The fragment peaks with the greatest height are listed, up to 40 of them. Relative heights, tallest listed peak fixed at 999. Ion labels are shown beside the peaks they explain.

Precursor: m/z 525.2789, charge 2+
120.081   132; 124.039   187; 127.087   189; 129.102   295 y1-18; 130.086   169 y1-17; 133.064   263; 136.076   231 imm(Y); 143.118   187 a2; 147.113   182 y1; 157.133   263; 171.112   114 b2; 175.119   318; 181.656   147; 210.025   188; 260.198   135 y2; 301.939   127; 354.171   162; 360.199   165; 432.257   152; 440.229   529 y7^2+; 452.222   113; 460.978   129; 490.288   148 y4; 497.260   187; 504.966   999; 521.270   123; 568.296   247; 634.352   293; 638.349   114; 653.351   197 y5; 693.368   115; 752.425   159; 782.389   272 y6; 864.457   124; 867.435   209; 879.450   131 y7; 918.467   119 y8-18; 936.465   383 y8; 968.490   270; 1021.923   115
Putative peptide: IGPEYTELK
Probability correct: 99%
Calculated monoisotopic mass: 1048.5441 Da
Intensity explained: 36%
From protein: Lipoyl synthase (lipA, P9WK91)
Residues: 35-43
Protein's organism: Mycobacterium tuberculosis
Observed mass: 1048.543 Da
Order not shown by the fragments: T6-E7

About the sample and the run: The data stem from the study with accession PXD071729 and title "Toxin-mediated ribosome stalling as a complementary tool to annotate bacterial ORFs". The sample is from Mycobacterium tuberculosis H37Rv. Proteolytic enzyme: trypsin. Instrument for these spectra: Orbitrap Eclipse.